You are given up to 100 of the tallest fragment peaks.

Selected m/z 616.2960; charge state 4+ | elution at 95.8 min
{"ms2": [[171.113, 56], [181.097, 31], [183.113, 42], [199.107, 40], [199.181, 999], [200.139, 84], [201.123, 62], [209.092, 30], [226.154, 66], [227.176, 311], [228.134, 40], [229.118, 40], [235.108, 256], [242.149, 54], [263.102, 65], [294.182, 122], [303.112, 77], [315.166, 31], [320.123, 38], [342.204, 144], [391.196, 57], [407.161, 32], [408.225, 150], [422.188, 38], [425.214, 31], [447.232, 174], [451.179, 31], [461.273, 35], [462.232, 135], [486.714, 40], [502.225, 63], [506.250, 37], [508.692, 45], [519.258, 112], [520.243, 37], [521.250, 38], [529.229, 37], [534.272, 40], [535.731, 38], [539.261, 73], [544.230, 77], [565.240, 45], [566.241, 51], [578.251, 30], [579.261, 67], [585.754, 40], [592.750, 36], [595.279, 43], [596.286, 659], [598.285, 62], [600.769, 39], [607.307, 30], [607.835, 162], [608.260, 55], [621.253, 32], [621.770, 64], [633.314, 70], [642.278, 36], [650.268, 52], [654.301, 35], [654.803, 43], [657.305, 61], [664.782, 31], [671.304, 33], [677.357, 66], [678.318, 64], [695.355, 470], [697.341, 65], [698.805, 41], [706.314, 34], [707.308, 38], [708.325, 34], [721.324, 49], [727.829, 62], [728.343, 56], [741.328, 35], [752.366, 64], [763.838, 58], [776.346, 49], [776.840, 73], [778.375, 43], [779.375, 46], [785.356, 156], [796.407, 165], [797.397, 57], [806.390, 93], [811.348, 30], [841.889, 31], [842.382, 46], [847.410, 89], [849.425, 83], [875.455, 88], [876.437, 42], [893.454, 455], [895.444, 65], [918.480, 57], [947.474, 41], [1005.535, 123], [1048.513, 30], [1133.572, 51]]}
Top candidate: AVTGYTDPYTGDQISLFQAMQR - 60%
Interpreted peaks: 171.113 = b2 | 447.232 = y7²⁺ | 633.314 = y5 | 697.341 = y12²⁺ | 708.325 = b7 | 876.437 = y7-NH3 | 893.454 = y7

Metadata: Sample: Mus musculus. Recorded for this sample: strain: NRAS-mutated mouse melanoma cells; material: cultured melanoma cells; medium: HAM F-12 with 10% fetal bovine serum; extract: anti-ARAF immunoprecipitation, on-bead tryptic digest. Proteolysis was carried out with trypsin. Setup: Q Exactive HF-X, HCD.